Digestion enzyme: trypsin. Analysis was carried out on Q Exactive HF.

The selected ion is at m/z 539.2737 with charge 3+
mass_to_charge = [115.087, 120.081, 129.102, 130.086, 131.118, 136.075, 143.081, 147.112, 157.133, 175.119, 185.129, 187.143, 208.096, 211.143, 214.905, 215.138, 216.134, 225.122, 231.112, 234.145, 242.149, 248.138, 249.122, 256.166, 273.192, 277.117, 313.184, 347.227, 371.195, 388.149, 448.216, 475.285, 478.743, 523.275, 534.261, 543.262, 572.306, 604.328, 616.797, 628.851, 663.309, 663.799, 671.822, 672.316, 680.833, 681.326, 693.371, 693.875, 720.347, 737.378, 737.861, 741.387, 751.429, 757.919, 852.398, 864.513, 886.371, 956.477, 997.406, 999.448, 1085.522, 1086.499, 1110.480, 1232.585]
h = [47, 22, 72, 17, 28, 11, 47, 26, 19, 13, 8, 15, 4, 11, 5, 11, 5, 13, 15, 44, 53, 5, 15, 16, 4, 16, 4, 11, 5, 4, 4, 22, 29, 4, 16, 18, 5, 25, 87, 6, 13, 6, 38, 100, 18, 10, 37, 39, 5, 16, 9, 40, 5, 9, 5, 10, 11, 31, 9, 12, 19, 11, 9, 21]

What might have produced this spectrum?
* AALQFESQHEGALSK, 99%

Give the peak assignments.
y1 at 147.112, y2 at 234.145, y3 at 347.227, y5 at 475.285, y6 at 604.328, y7 at 741.387, y7++ at 371.195, y9 at 956.477, y9++ at 478.743, y10 at 1085.522, y10++ at 543.262, y11 at 1232.585, y11++ at 616.797, y12++ at 680.833, b2 at 143.081, b3 at 256.166, y1-H2O at 129.102, y1-NH3 at 130.086, y2-H2O at 216.134, y10-H2O++ at 534.261, y12-H2O++ at 671.822, y12-NH3++ at 672.316, a2 at 115.087, AL-CO internal at 157.133, AL internal at 185.129, LQ internal at 242.149, FE-CO internal at 249.122, FE internal at 277.117, ALQ internal at 313.184, F immonium at 120.081

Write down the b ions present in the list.
b2 and b3.

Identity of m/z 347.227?
m/z 347.227: y3, the last 3 residues (LSK), charge 1+.

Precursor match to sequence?
Error -0.6 ppm vs. calculated m/z 539.2740.

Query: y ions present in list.
y1, y2, y3, y5, y6, y7, y9, y10, y11 and y12.